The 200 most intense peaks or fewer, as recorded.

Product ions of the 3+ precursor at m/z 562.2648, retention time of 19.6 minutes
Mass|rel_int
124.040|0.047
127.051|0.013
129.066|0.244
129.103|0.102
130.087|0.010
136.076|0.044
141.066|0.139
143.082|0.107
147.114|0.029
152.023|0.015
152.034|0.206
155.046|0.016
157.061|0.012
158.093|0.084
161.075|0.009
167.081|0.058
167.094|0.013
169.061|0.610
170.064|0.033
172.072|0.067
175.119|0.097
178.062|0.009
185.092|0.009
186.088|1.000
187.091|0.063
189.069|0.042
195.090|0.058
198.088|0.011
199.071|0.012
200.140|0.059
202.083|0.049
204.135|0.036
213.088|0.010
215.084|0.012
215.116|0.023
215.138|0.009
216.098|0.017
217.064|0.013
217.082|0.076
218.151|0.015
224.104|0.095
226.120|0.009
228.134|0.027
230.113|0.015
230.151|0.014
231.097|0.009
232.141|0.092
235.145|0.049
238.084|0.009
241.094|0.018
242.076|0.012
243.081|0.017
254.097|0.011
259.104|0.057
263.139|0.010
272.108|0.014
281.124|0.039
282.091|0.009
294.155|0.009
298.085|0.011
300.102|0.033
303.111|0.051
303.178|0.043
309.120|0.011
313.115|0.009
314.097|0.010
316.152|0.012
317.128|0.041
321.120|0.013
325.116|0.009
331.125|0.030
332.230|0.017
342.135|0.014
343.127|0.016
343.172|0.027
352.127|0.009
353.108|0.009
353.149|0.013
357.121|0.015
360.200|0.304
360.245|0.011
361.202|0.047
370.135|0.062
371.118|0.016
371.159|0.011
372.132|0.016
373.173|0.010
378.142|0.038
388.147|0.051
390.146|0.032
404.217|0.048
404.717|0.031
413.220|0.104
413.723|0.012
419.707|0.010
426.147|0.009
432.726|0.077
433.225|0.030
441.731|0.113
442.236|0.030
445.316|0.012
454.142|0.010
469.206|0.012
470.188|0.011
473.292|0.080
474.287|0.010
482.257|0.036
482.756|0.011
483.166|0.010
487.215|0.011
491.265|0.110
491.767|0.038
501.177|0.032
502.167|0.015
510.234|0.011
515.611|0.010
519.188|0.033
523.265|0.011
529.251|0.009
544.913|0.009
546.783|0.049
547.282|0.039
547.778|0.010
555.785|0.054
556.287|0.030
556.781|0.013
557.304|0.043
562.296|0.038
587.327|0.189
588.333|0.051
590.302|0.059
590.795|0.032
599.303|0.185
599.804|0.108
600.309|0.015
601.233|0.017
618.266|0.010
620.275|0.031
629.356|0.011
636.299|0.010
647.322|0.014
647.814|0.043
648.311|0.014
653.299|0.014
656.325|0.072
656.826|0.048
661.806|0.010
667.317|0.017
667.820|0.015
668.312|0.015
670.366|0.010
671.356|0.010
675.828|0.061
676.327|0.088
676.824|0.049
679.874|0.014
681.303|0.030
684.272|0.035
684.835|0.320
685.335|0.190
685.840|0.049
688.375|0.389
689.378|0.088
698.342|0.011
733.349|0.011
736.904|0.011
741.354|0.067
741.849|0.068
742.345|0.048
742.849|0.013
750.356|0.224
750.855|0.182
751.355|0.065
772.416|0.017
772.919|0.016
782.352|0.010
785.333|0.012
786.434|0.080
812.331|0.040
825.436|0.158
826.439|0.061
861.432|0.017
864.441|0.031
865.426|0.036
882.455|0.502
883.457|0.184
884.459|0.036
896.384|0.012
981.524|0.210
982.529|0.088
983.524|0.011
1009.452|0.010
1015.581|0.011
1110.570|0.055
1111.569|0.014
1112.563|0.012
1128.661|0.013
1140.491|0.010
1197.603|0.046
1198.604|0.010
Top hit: GQMGNSEVGHTNIGAGR
Conf.: very strong
Elemental formula: C66H109N25O25S; Cleavages seen: 14 of 16; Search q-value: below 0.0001; Source protein: 2,3-bisphosphoglycerate-independent phosphoglycerate mutase (gpmI, A1B4Z9); Organism: Paracoccus denitrificans; Precursor neutral mass: 1683.773 Da
Interpreted peaks:
175.119 y1
232.141 y2
303.178 y3
360.200 y4
587.327 y6
688.375 y7
825.436 y8
413.220 y8^2
882.455 y9
441.731 y9^2
981.524 y10
491.265 y10^2
1110.570 y11
555.785 y11^2
1197.603 y12
599.303 y12^2
656.325 y13^2
684.835 y14^2
750.356 y15^2
186.088 b2
317.128 b3
215.116 y2-NH3
343.172 y4-NH3
670.366 y7-H2O
404.217 y8-H2O^2
864.441 y9-H2O
865.426 y9-NH3
432.726 y9-H2O^2
482.257 y10-H2O^2
546.783 y11-H2O^2
590.302 y12-H2O^2
590.795 y12-NH3^2
647.322 y13-H2O^2
647.814 y13-NH3^2
675.828 y14-H2O^2
676.327 y14-NH3^2
741.354 y15-H2O^2
741.849 y15-NH3^2
169.061 b2-NH3
300.102 b3-NH3
357.121 b4-NH3
785.333 b8-H2O
158.093 a2
129.066 int. GA
161.075 int. MG-CO
167.094 int. GH-CO
172.072 int. GN
189.069 int. MG
195.090 int. GH
198.088 int. TN-H2O
199.071 int. SE-H2O
200.140 int. NI-CO
202.083 int. NS
216.098 int. TN
217.082 int. SE
228.134 int. NI
241.094 int. GNS-H2O
259.104 int. GNS
294.155 int. VGH
303.111 int. MGN
313.115 int. NSE-H2O
316.152 int. SEV
331.125 int. NSE
373.173 int. SEVG
388.147 int. GNSE
390.146 int. MGNS
170.064 b2-NH3 M+1
187.091 b2 M+1
361.202 y4 M+1
404.717 y8-H2O^2 M+1
413.723 y8^2 M+1
433.225 y9-H2O^2 M+1
442.236 y9^2 M+1
482.756 y10-H2O^2 M+1
491.767 y10^2 M+1
547.282 y11-H2O^2 M+1
556.287 y11^2 M+1
588.333 y6 M+1
599.804 y12^2 M+1
600.309 y12^2 M+2
648.311 y13-NH3^2 M+1
656.826 y13^2 M+1
676.824 y14-NH3^2 M+1
685.335 y14^2 M+1
685.840 y14^2 M+2
689.378 y7 M+1
742.345 y15-NH3^2 M+1
742.849 y15-NH3^2 M+2
750.855 y15^2 M+1
751.355 y15^2 M+2
826.439 y8 M+1
883.457 y9 M+1
884.459 y9 M+2
982.529 y10 M+1
983.524 y10 M+2
1111.569 y11 M+1
1112.563 y11 M+2
1198.604 y12 M+1
Further peaks fit a co-eluting peptide: AAANTELTKPEDIKGK [z=3] - b2 143.082, y1 147.114, y2 204.135, y3 332.230, y4 445.316, y7 786.434, y9 1015.581, y10 1128.661

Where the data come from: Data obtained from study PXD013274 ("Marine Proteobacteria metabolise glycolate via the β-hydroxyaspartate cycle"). The analysed material came from Paracoccus denitrificans PD1222. Sample details: strain: PD1222; material: cells; time: mid-exponential phase; extract: SDS lysate, tryptic peptides (SP3). Proteolytic enzyme: trypsin. Analysis was carried out on Q Exactive.